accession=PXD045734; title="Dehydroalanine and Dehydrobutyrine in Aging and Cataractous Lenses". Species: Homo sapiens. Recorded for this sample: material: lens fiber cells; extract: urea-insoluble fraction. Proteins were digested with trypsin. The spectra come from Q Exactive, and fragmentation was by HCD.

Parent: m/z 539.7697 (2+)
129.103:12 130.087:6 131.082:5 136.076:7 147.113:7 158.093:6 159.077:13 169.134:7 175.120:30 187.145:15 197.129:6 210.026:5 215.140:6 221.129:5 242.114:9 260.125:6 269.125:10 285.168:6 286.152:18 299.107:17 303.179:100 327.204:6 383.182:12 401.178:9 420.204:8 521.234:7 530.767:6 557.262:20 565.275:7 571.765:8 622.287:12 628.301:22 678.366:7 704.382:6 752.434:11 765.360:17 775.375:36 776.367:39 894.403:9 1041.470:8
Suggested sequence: ERN(deam)IFDQR
Conf.: 85%
Runners-up: none in contention
Precursor mass error: +4.2 ppm; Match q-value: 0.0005; Measured neutral mass: 1077.525 Da
Fragment assignments:
y1-NH3 158.093
y1 175.120
b2-NH3 269.125
y2-H2O 285.168
b2 286.152
y2 303.179
b3 401.178
parent-H2O++ 530.767
y4 565.275
y5 678.366
y6-H2O 775.375
b6 776.367